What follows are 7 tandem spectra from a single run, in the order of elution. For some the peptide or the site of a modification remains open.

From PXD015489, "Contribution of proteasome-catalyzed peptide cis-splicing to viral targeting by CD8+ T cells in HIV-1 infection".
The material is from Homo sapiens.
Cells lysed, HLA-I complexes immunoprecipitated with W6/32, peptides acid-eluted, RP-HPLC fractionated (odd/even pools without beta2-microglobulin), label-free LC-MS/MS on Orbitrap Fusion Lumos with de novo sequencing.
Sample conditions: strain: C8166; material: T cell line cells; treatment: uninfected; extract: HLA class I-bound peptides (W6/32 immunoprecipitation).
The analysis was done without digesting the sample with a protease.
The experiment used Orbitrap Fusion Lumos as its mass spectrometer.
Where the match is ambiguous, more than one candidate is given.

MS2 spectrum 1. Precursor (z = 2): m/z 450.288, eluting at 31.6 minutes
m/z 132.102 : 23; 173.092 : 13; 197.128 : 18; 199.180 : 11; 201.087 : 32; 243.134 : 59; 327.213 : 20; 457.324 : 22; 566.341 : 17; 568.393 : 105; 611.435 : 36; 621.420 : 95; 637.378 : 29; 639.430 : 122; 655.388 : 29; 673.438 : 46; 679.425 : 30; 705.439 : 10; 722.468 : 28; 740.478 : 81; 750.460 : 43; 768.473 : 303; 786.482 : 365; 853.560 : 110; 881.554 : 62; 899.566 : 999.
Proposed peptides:
- IGRLKAEI - fairly confident, 90%
Mods: none
Elemental formula: C40H74N12O11
Matched intensity: 85%
Annotated peaks:
- 132.102: y1 +I
- 786.482: y7
- 327.213: b3 +IGR
- 568.393: b5 +LK
- 639.430: b6 +A
- 768.473: b7 +E
- 243.134: y2-H2O
- 621.420: b6-H2O
- 750.460: b7-H2O
- 611.435: a6
- 740.478: a7
- 899.566: precursor
- 173.092: int AE-CO
- 201.087: int AE

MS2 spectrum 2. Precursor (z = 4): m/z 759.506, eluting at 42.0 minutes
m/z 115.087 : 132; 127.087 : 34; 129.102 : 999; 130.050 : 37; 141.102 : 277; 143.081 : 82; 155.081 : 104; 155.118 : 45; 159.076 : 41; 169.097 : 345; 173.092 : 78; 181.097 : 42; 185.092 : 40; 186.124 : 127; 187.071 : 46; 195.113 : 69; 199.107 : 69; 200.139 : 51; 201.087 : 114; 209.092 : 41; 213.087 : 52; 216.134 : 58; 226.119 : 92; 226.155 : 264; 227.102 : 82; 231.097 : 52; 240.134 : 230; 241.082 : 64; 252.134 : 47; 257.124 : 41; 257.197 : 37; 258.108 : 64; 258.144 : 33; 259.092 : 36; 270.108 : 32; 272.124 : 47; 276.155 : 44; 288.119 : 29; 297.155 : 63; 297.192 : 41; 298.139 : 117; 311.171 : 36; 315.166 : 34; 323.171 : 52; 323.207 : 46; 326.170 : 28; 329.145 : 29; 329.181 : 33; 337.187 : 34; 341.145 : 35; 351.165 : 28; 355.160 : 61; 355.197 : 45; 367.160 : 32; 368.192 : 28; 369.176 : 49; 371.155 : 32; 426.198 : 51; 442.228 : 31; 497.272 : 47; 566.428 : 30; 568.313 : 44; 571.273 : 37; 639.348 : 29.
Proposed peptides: no confident match

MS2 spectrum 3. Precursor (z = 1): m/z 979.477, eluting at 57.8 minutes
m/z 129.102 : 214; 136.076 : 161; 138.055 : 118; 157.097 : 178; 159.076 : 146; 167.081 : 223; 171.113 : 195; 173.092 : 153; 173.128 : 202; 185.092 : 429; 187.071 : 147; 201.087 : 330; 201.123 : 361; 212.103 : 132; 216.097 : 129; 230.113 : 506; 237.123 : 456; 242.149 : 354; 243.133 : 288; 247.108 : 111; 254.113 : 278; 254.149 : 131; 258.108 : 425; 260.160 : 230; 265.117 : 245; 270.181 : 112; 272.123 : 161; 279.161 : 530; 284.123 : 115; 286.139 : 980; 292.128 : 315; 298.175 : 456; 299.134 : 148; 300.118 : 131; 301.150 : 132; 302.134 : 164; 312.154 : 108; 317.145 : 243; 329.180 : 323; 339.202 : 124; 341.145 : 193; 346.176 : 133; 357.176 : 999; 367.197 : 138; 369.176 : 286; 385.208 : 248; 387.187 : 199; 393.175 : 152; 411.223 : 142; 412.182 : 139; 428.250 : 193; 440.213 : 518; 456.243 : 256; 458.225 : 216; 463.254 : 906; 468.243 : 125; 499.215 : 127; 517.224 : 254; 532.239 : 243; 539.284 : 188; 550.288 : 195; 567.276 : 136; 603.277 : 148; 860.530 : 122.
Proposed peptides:
- AETQSPSLF - fairly confident, 90%
Mods: none
Elemental formula: C43H66N10O16
Matched intensity: 14%
Annotated peaks:
- 463.254: y4
- 550.288: y5 +S
- 201.087: b2 +AE
- 302.134: b3 +T
- 517.224: b5 +QS
- 412.182: b4-H2O
- 499.215: b5-H2O
- 173.092: a2

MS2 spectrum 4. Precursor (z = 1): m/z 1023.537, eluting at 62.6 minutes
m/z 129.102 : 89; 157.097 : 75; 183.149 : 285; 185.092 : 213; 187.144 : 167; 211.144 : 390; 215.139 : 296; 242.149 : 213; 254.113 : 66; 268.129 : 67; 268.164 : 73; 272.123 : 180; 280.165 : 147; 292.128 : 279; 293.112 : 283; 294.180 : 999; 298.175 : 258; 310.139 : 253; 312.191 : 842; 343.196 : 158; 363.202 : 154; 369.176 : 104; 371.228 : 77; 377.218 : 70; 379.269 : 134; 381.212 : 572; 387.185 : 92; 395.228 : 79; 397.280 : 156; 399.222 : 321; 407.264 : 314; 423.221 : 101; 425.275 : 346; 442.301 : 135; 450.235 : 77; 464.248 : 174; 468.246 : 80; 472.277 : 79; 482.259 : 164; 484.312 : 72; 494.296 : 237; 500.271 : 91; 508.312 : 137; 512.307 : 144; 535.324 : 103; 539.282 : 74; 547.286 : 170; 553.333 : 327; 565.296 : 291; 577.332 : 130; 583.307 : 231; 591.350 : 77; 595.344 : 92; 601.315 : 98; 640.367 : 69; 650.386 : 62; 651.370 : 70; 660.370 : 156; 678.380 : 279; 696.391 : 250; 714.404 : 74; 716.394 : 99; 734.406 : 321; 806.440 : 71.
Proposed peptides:
- TTSPLTLQY - fairly confident, 90%
Mods: none
Elemental formula: C46H74N10O16
Matched intensity: 18%
Annotated peaks:
- 310.139: y2 +QY
- 423.221: y3 +L
- 734.406: y6 +PLT
- 387.185: b4
- 500.271: b5 +L
- 601.315: b6 +T
- 714.404: b7 +L
- 292.128: y2-H2O
- 716.394: y6-H2O
- 369.176: b4-H2O
- 482.259: b5-H2O
- 583.307: b6-H2O
- 696.391: b7-H2O
- 472.277: a5

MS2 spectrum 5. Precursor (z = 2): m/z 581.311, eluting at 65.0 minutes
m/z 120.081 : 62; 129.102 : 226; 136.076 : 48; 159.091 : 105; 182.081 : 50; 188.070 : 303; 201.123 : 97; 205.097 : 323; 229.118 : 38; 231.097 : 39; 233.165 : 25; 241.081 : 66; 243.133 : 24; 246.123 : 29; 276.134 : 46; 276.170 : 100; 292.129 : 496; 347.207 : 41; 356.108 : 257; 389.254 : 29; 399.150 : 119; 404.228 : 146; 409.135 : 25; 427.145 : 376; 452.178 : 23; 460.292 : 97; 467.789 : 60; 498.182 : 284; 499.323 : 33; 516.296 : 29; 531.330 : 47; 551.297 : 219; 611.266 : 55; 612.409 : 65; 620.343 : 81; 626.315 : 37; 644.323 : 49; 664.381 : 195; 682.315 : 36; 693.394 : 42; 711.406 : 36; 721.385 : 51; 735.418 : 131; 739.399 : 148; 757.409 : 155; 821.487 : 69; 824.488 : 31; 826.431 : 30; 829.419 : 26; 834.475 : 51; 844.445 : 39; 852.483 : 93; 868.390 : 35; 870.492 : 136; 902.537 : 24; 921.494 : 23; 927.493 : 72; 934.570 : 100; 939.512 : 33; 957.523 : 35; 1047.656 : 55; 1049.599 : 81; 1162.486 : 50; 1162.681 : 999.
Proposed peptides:
- EEKGSILISW - fairly confident, 90%
Mods: none
Elemental formula: C53H84N12O17
Matched intensity: 25%
Annotated peaks:
- 205.097: y1 +W
- 292.129: y2 +S
- 644.323: b6
- 757.409: b7 +L
- 870.492: b8 +I
- 957.523: b9 +S
- 241.081: b2-H2O
- 626.315: b6-H2O
- 739.399: b7-H2O
- 852.483: b8-H2O
- 939.512: b9-H2O
- 231.097: a2
- 159.091: immonium W

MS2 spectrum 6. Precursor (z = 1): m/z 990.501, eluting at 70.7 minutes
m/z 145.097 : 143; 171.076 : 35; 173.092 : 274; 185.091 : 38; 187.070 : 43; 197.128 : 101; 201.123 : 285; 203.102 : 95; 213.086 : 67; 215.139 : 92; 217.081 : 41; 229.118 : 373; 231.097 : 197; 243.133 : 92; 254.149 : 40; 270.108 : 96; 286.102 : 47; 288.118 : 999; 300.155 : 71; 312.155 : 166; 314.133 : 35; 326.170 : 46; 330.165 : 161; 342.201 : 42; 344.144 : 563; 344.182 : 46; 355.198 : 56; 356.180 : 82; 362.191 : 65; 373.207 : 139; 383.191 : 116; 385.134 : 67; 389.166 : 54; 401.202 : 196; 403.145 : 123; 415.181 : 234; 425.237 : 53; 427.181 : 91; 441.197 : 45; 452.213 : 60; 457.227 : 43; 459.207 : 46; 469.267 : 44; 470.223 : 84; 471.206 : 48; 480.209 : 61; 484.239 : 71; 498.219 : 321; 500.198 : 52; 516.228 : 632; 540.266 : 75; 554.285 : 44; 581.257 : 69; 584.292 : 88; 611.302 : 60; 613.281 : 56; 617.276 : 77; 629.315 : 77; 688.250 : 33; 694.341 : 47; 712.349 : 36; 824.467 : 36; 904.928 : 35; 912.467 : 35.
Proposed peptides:
- TADLDITEI - fairly confident, 95%
Mods: none
Elemental formula: C42H71N9O18
Matched intensity: 58%
Annotated peaks:
- 362.191: y3 +TEI
- 173.092: b2 +TA
- 288.118: b3 +D
- 401.202: b4 +L
- 516.228: b5 +D
- 629.315: b6 +I
- 243.133: y2-H2O
- 344.182: y3-H2O
- 383.191: b4-H2O
- 498.219: b5-H2O
- 611.302: b6-H2O
- 712.349: b7-H2O
- 145.097: a2
- 373.207: a4
- 300.155: int ADL
- 312.155: int DIT-H2O
- 330.165: int DIT
- 342.201: int LDI
- 344.144: int DLD
- 415.181: int ADLD
- 457.227: int DLDI
- 459.207: int DITE

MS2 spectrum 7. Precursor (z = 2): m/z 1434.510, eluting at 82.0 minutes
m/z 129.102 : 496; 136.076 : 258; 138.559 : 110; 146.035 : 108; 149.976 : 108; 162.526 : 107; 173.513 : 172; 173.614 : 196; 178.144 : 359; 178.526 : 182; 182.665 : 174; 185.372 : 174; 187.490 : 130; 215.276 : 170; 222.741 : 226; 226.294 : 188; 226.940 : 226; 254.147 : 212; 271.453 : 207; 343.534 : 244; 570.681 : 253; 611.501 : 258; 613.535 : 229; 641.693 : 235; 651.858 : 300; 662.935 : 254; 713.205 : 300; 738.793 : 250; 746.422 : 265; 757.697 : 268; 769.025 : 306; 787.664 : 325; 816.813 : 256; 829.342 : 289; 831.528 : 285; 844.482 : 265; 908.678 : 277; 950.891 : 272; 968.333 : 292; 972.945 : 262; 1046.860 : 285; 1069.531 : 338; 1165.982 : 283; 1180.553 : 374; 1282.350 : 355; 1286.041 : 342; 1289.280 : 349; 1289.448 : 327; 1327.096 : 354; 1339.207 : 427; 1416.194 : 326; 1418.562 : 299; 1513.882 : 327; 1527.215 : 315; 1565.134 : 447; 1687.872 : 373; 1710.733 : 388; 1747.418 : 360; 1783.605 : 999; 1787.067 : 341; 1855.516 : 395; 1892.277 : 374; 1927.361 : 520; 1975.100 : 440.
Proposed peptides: unknown